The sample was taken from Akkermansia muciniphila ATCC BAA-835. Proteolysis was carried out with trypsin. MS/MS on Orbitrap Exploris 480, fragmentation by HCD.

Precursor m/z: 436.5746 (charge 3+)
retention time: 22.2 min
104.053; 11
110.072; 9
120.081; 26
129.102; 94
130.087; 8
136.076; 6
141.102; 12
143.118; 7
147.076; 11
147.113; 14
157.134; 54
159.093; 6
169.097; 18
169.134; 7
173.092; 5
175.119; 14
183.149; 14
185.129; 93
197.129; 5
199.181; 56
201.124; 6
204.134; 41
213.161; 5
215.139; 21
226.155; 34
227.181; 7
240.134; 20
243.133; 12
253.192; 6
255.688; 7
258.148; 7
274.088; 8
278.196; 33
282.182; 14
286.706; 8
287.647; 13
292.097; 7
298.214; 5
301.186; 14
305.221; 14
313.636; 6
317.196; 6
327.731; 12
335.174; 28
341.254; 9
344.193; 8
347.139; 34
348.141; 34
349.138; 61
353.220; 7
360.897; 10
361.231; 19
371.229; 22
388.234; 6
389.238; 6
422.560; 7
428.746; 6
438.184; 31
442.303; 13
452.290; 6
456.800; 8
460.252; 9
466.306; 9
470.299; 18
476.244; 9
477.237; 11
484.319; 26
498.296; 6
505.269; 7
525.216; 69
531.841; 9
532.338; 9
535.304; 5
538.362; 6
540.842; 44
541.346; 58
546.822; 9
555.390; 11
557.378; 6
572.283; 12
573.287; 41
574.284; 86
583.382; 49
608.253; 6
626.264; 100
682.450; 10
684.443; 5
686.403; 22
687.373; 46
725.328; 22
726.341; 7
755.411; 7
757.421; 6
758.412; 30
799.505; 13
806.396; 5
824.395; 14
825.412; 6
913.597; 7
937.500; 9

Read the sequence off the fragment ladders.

Precursor m/z = 436.5746, charge = 3+, neutral mass = 1306.702 Da.

y series, read from the C-terminus, beginning at water plus a proton (19.018):
y1 147.113: +128.095 = K
y2 204.134: +57.021 = G
y3 335.174: +131.040 = M
y4 438.184: +103.010 = C
y5 525.216: +87.032 = S
y6 626.264: +101.048 = T
y7 725.328: +99.064 = V
y8 824.395: +99.067 = V
Beyond the last y ion, up to the whole peptide (MH+): 483.31 = a gap, left open

From a start of one proton (1.007), the b ions read from the N-terminal end:
b2 243.133: +242.126 = a gap that could be E + L/I, or K + N
b3 371.229: +128.096 = K
b4 484.319: +113.090 = L/I
b5 583.382: +99.063 = V
b6 682.450: +99.068 = V

Together the steps give [gap 242.126]KLVVTSCMGK, with each open stretch written as its mass. L stands for leucine or isoleucine, which have the same mass.

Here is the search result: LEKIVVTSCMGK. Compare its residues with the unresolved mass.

The gap of 242.126 is LE, calculated 242.127.
Total: 1306.699 Da calculated, 1306.702 Da from the precursor.

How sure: almost certain
Assignments: imm. M 104.053, y1-H2O 129.102, y1-NH3 130.087, y1 147.113, y2 204.134, a2 215.139, b2 243.133, internal-TSC-H2O 274.088, internal-TSC 292.097, y6++ 313.636, y3 335.174, internal-KIV 341.254, b3-H2O 353.220, b3 371.229, y4 438.184, b4-H2O 466.306, internal-EKIV 470.299, b4 484.319, y5 525.216, a5 555.390, b5 583.382, y6-H2O 608.253, y6 626.264, b6 682.450, y7 725.328, y8-H2O 806.396, y8 824.395